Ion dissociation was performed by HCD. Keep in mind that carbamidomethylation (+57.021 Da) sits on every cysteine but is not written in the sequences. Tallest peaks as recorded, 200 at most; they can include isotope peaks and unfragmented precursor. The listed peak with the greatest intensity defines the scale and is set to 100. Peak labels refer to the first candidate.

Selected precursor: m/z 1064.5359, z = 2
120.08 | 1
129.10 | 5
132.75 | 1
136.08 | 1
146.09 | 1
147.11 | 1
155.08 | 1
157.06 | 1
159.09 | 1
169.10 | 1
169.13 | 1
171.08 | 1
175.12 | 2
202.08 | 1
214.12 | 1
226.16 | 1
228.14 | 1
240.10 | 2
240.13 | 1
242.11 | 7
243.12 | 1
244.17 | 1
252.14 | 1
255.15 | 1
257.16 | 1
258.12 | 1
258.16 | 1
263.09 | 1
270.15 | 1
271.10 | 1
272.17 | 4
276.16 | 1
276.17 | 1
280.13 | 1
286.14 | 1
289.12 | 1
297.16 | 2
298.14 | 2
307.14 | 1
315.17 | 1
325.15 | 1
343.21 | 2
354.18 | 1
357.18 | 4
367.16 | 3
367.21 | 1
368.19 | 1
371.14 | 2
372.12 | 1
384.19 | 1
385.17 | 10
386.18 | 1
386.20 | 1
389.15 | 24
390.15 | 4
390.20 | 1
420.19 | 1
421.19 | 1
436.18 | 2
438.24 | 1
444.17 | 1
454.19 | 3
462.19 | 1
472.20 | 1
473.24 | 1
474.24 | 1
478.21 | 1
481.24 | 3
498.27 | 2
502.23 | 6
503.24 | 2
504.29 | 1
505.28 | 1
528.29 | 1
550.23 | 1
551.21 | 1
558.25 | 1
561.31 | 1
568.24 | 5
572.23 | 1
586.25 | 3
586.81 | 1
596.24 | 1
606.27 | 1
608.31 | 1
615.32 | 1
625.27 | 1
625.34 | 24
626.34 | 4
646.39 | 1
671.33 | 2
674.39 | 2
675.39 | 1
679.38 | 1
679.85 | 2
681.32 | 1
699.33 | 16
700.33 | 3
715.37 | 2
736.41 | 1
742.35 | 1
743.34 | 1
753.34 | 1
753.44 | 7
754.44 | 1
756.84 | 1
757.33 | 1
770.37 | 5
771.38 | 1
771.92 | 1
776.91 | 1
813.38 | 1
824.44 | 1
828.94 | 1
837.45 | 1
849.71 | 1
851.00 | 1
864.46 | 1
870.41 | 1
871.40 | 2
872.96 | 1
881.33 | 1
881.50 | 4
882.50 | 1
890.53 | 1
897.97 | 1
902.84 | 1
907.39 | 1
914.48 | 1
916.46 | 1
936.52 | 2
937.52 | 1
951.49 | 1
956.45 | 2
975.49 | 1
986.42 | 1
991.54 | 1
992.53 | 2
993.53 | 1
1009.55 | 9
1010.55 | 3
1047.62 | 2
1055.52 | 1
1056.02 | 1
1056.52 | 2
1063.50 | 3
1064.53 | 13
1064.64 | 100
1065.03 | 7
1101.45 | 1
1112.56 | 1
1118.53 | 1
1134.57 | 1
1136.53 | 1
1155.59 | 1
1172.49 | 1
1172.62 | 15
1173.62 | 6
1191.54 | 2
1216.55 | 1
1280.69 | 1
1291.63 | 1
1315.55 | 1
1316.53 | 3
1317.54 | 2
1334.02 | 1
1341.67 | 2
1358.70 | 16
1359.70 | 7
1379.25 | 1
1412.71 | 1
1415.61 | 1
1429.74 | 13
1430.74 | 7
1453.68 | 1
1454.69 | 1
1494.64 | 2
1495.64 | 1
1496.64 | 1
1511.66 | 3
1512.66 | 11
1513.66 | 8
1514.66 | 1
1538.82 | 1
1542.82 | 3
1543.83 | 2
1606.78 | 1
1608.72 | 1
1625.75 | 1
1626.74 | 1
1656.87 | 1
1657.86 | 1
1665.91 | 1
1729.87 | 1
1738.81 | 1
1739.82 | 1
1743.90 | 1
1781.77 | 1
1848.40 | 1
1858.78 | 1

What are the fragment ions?
175.12 -> y(1); 272.17 -> y(2); 343.21 -> y(3); 528.29 -> y(5); 625.34 -> y(6); 753.44 -> y(7); 881.50 -> y(8); 1009.55 -> y(9); 1172.62 -> y(10); 586.81 -> y(10)++; 1358.70 -> y(11); 679.85 -> y(11)++; 1429.74 -> y(12); 715.37 -> y(12)++; 1542.82 -> y(13); 771.92 -> y(13)++; 1656.87 -> y(14); 828.94 -> y(14)++; 1743.90 -> y(15); 298.14 -> b(3); 385.17 -> b(4); 472.20 -> b(5); 586.25 -> b(6); 699.33 -> b(7); 770.37 -> b(8); 956.45 -> b(9); 255.15 -> y(2)-NH3; 608.31 -> y(6)-NH3; 736.41 -> y(7)-NH3; 864.46 -> y(8)-NH3; 992.53 -> y(9)-NH3; 1155.59 -> y(10)-NH3; 1341.67 -> y(11)-NH3; 671.33 -> y(11)-NH3++; 1412.71 -> y(12)-NH3; 280.13 -> b(3)-H2O; 367.16 -> b(4)-H2O; 454.19 -> b(5)-H2O; 568.24 -> b(6)-H2O; 681.32 -> b(7)-H2O; 753.34 -> b(8)-NH3; 171.08 -> a(2); 270.15 -> a(3); 357.18 -> a(4); 558.25 -> a(6); 1055.52 -> prec-H2O++; 1064.53 -> prec++; 155.08 -> int. PG; 169.10 -> int. AP; 202.08 -> int. SN; 226.16 -> int. KP; 228.14 -> int. NL; 257.16 -> int. QK; 258.12 -> int. AW; 271.10 -> int. SSN-H2O; 289.12 -> int. SSN; 297.16 -> int. QAP; 315.17 -> int. SNL; 354.18 -> int. PGQA; 386.20 -> int. SNLA; 420.19 -> int. YQQ; 421.19 -> int. AWY; 478.21 -> int. WYQ; 606.27 -> int. WYQQ; 136.08 -> immonium Y; 159.09 -> immonium W; 386.18 -> b(4) isotope; 626.34 -> y(6) isotope; 700.33 -> b(7) isotope; 754.44 -> y(7) isotope; 771.38 -> b(8) isotope; 882.50 -> y(8) isotope; 993.53 -> y(9)-NH3 isotope; 1010.55 -> y(9) isotope; 1056.02 -> prec-H2O++ isotope; 1056.52 -> prec-H2O++ 2nd isotope; 1065.03 -> prec++ isotope; 1173.62 -> y(10) isotope; 1359.70 -> y(11) isotope; 1430.74 -> y(12) isotope; 1543.83 -> y(13) isotope

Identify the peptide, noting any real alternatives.
1. (-17.03)-QSVSSNLAWYQQKPGQAPR - confident, 99%

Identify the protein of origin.
Immunoglobulin kappa variable 3D-15 (IGKV3D-15, A0A087WSY6), residues 47 to 65 (other genes whose proteins hold it: 1).

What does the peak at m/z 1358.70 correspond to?
m/z 1358.70: y(11), the last 11 residues (WYQQKPGQAPR), charge 1+.

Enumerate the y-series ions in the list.
y1, y2, y3, y5, y6, y7, y8, y9, y10, y11, y12, y13, y14 and y15.

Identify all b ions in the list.
b3, b4, b5, b6, b7, b8 and b9.